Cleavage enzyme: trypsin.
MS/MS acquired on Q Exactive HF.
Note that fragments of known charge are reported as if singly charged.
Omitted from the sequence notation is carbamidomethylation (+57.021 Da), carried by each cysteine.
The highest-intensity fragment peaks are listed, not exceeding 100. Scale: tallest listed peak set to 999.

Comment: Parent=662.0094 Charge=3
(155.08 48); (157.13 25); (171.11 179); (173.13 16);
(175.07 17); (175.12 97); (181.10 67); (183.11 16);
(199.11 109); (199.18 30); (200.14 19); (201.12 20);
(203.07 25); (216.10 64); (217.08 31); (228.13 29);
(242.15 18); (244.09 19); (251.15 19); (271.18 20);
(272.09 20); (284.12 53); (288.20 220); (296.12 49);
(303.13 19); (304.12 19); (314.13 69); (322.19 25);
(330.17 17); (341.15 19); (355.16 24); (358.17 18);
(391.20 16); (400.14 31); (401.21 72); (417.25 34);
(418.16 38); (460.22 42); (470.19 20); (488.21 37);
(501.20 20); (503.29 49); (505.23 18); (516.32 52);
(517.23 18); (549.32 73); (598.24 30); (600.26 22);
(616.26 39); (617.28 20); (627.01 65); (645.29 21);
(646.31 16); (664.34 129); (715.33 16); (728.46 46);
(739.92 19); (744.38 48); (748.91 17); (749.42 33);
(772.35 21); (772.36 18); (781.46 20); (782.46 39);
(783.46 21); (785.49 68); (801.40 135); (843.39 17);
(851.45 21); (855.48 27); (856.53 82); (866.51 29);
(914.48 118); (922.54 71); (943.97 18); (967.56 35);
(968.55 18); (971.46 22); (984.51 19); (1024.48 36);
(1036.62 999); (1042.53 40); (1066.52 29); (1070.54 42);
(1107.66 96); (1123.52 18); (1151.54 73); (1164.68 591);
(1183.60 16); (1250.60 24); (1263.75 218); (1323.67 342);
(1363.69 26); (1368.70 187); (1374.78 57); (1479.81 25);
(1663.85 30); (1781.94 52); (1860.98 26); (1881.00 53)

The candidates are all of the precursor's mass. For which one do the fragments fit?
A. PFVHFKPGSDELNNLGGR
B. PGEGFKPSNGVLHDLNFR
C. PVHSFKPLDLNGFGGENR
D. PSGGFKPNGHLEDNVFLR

Result: B, PGEGFKPSNGVLHDLNFR.

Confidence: 0.90
Interpreted peaks: y1+ = 175.12, y2+ = 322.19, y4+ = 549.32, y5+ = 664.34, y6+ = 801.40, y7+ = 914.48, y12+ = 1368.70, y13++ = 748.91, y17++ = 943.97, b2+ = 155.08, b3+ = 284.12, b4+ = 341.15, b5+ = 488.21, b10+ = 971.46, b11+ = 1070.54, b12+ = 1183.60, a5+ = 460.22, a11+ = 1042.53